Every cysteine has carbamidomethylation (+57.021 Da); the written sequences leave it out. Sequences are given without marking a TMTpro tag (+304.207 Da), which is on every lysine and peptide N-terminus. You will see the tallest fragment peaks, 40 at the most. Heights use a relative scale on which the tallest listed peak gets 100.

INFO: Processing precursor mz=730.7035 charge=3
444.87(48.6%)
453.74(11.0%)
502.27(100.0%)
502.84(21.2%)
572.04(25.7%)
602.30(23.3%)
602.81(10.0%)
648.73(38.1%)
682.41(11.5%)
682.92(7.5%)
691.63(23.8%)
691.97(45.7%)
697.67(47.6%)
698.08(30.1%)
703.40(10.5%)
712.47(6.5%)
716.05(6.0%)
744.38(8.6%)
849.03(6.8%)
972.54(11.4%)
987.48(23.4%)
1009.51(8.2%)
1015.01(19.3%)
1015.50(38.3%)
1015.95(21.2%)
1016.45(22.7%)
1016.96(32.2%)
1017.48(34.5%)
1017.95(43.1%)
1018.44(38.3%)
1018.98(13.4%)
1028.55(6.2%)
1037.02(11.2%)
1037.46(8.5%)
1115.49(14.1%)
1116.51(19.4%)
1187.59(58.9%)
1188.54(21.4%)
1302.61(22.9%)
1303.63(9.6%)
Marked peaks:
* 703.40 = y6
* 987.48 = y9
* 1116.51 = y10
* 1187.59 = y11
* 1302.61 = y12
* 444.87 = b5++
* 502.27 = b6++
* 602.30 = b8++
* 744.38 = b11++
* 572.04 = b13+++
* 972.54 = b15++
* 648.73 = b15+++
* 1037.02 = b16++
* 691.97 = b16+++
* 1188.54 = y11 iso1
* 1303.63 = y12 iso1
First choice: LRAQDDAEGARPETEEV
Assignment confidence: strong
Other contenders: none
Modifications: only the fixed ones; Error: +0.1 ppm; Matched intensity: 50%; Bonds covered: 8 of 16; Protein: Cobalt transport protein CbiN (cbiN, A0A291QM59); Position in protein: 101-117; Measured neutral mass: 2189.089 Da; Stretches of unproven order: L1-D5, G9-R11, P12-E13, T14-E15

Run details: Derived from Streptomyces formicae. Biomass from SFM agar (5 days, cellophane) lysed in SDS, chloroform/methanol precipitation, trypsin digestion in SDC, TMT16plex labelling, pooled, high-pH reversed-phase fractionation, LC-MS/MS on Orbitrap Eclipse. Conditions of this sample: material: whole-cell biomass; medium: SFM agar; time: 5 days growth. The protein sample was treated with trypsin for digestion. Which instrument and fragmentation? Orbitrap Eclipse and CID. Expect fragment mass errors of up to 0.5 m/z.